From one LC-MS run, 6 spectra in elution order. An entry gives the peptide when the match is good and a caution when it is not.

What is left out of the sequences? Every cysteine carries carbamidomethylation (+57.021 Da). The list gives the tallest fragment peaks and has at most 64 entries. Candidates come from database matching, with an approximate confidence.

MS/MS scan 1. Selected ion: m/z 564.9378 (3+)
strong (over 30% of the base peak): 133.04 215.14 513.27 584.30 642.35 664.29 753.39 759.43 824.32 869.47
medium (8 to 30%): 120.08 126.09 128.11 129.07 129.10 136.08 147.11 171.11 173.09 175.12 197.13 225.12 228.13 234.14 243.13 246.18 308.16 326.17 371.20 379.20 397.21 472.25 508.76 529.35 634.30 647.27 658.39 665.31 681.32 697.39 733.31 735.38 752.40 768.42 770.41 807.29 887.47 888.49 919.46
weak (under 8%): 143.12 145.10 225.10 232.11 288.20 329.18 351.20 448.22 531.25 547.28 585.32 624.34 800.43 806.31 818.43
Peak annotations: 129.10 = y1-18, 133.04 = immonium C(cam), 136.08 = immonium Y, 143.12 = a1, 147.11 = y1, 171.11 = b1, 234.14 = y2, 371.20 = y3, 448.22 = b3, 472.25 = y4, 531.25 = b4-18, 624.34 = y6-18, 642.35 = y6, 647.27 = b5-17, 664.29 = b5, 752.40 = y7-18, 753.39 = y7-17, 770.41 = y7, 806.31 = b6-18, 807.29 = b6-17, 824.32 = b6, 869.47 = y8
Suggested sequence: [Acetyl]-KYNTDCVQGLTHSK
Match probability: 90%
Monoisotopic mass: 1691.7937 Da | Precursor error: -1.3 ppm | Explained intensity: 38% | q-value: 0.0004

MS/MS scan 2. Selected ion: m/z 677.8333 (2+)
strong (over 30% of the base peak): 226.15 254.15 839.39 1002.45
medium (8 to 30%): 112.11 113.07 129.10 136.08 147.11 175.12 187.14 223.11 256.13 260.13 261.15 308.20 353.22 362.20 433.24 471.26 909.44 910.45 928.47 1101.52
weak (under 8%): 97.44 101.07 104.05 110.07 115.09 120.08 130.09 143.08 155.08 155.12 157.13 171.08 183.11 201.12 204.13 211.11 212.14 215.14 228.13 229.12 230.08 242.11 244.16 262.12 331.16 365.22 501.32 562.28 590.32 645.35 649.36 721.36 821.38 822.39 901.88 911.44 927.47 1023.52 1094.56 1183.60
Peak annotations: 112.11 = a1, 129.10 = y1-18, 130.09 = y1-17, 136.08 = immonium Y, 147.11 = y1, 204.13 = y2, 226.15 = a2, 254.15 = b2, 261.15 = y3, 353.22 = b3, 362.20 = y4, 433.24 = y5, 562.28 = y6, 821.38 = y8-18, 839.39 = y8, 1002.45 = y9, 1101.52 = y10
Suggested sequence: [Delta:H(2)C(2)]-INVYYNEATGGK
Match probability: 85%
Monoisotopic mass: 1353.6565 Da | Precursor error: -3.3 ppm | Explained intensity: 55% | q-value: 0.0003

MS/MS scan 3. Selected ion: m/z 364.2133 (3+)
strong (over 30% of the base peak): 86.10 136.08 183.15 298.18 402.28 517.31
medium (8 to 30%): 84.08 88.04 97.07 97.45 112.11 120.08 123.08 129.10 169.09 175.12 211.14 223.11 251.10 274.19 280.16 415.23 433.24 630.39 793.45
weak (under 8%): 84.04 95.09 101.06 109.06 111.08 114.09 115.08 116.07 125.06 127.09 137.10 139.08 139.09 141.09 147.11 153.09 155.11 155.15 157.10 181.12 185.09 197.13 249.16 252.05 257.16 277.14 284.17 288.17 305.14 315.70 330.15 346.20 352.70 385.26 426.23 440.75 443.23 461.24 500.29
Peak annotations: 84.08 = immonium K-17, 86.10 = immonium L/I, 88.04 = immonium D, 112.11 = a1, 136.08 = immonium Y, 175.12 = y1, 183.15 = a2, 211.14 = b2, 223.11 = internal-SY-28, 251.10 = internal-SY, 257.16 = y2-17, 274.19 = y2, 280.16 = b3-18, 298.18 = b3, 315.70 = y5^2+, 385.26 = y3-17, 402.28 = y3, 433.24 = a4, 440.75 = y7^2+, 443.23 = b4-18, 461.24 = b4, 500.29 = y4-17, 517.31 = y4, 630.39 = y5, 793.45 = y6
Suggested sequence: [Delta:H(2)C(2)]-LASYLDKVR
Match probability: 90%
Monoisotopic mass: 1089.6182 Da | Precursor error: -0.2 ppm | Explained intensity: 71% | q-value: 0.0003

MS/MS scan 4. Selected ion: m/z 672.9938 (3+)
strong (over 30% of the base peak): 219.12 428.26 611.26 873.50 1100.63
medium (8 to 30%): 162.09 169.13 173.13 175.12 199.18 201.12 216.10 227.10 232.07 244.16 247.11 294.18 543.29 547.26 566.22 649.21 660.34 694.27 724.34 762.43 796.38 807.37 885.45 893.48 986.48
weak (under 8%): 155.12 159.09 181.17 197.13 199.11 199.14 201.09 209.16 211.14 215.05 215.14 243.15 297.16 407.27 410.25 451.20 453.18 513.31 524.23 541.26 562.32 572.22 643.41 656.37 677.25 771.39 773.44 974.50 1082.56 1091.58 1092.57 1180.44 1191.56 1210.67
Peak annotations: 175.12 = y1, 232.07 = b2, 428.26 = y4, 543.29 = y5, 572.22 = b6-18, 656.37 = y6, 771.39 = y7, 885.45 = y8, 986.48 = y9, 1082.56 = y10-17
Suggested sequence: ACADATLSQITNN[Deamidated]IDPVGR
Match probability: 85%
Competing matches: ACADATLSQITN[Deamidated]NIDPVGR (confidence 5%)
Positional isomers that this scan does not fully resolve.
Monoisotopic mass: 2015.9582 Da | Precursor error: +0.7 ppm | Explained intensity: 24% | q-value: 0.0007

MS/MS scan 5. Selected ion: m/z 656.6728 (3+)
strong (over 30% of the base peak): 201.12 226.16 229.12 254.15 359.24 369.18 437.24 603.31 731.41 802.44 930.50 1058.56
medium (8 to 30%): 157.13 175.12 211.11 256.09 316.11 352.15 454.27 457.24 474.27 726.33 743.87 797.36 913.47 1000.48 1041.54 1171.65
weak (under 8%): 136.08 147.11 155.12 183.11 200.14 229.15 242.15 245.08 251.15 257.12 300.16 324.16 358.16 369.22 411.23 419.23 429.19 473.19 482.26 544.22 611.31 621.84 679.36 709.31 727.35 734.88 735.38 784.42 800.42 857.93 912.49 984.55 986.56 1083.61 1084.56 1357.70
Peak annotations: 175.12 = y1, 200.14 = internal-AK, 201.12 = internal-DL-28, 226.16 = a2, 229.12 = internal-DL, 242.15 = internal-LQ, 245.08 = internal-ED, 254.15 = b2, 300.16 = internal-DAL, 316.11 = internal-EDA, 352.15 = b3-17, 358.16 = internal-DLE, 359.24 = y3, 369.18 = b3, 429.19 = internal-LEDA, 454.27 = a4, 457.24 = y4-17, 473.19 = internal-DLED, 474.27 = y4, 482.26 = b4, 603.31 = y5, 611.31 = b5, 621.84 = y11^2+, 679.36 = y12^2+, 709.31 = b6-17, 726.33 = b6, 731.41 = y6, 734.88 = y13-18^2+, 735.38 = y13-18^2+ 13C, 743.87 = y13^2+, 797.36 = b7, 800.42 = y14^2+, 802.44 = y7, 857.93 = y15^2+, 912.49 = y8-18, 913.47 = y8-17, 930.50 = y8, 1041.54 = y9-17, 1058.56 = y9, 1171.65 = y10, 1357.70 = y12
Suggested sequence: [Delta:H(2)C(2)]-LNDLEDALQQAKEDLAR
Match probability: 85%
Monoisotopic mass: 1966.9960 Da | Precursor error: +0.3 ppm | Explained intensity: 78% | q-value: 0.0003

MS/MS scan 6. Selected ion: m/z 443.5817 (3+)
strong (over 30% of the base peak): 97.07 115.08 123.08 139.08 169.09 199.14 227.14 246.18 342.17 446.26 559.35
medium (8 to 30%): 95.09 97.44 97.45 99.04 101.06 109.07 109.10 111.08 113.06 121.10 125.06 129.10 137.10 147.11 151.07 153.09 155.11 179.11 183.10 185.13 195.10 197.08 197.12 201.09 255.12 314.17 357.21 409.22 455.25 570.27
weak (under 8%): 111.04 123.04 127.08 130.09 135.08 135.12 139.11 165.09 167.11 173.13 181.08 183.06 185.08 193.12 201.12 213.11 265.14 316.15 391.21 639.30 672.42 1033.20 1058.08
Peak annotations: 129.10 = y1-18, 130.09 = y1-17, 147.11 = y1, 199.14 = a2, 227.14 = b2, 246.18 = y2, 314.17 = a3, 316.15 = internal-LDS, 342.17 = b3, 357.21 = y3-18, 446.26 = y4, 455.25 = b4, 559.35 = y5, 570.27 = b5, 639.30 = b6-18, 672.42 = y6
Suggested sequence: [Delta:H(2)C(2)]-SLDLDSIIAEVK
Match probability: 80%

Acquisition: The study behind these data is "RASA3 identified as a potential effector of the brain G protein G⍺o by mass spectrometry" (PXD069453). Sample origin: Mus musculus. Recorded for this sample: material: whole brain lysate immunoprecipitate; treatment: anti-Gαo IP, GDP; dose: 100 µM nucleotide; extract: gel plug in-gel tryptic digest. Digested with trypsin. Instrument: Q Exactive Plus; fragmentation: HCD.